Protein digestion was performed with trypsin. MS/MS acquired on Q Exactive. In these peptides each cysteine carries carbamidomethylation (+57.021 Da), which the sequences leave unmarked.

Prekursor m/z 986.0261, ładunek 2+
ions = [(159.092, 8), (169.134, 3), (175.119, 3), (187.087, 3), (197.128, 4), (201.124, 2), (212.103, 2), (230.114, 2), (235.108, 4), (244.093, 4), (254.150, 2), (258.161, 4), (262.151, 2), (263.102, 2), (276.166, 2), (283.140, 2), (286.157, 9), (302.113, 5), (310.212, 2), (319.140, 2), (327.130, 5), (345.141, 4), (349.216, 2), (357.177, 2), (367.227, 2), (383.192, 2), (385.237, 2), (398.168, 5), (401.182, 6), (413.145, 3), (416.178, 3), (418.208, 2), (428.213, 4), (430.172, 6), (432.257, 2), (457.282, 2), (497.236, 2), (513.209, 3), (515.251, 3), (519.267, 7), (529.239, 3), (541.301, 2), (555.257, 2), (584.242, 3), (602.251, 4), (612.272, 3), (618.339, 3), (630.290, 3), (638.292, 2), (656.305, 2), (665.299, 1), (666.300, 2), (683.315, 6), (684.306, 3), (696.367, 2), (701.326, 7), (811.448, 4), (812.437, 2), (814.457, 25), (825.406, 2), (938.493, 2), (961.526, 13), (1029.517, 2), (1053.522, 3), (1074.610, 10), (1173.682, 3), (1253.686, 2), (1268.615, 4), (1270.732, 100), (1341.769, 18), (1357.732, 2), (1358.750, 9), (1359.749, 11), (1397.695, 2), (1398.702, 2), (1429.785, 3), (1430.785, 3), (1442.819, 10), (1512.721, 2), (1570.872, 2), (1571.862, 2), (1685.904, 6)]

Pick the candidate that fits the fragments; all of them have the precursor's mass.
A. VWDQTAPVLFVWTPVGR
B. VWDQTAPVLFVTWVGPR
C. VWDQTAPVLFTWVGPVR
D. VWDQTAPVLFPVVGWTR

D
b and y ions matched: 15 for A, 16 for B, 15 for C and 18 for D.

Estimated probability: 99%
Annotation: W immonium at 159.092, int. PV-CO at 169.134, y1 at 175.119, int. PV at 197.128, int. QT-H2O at 212.103, int. QT at 230.114, int. DQ at 244.093, a2 at 258.161, y2 at 276.166, b2 at 286.157, int. WD at 302.113, int. PVL at 310.212, int. DQT-H2O at 327.130, int. DQT at 345.141, b3 at 401.182, int. DQTA at 416.178, int. WDQ at 430.172, int. PVLF at 457.282, y4 at 519.267, b4 at 529.239, b5-H2O at 612.272, y5 at 618.339, b5 at 630.290, b6-H2O at 683.315, b6 at 701.326, y7 at 814.457, y8 at 961.526, y9 at 1074.610, y10 at 1173.682, y11 at 1270.732, y12 at 1341.769, y13 at 1442.819, y14 at 1570.872, y14 iso1 at 1571.862, y15 at 1685.904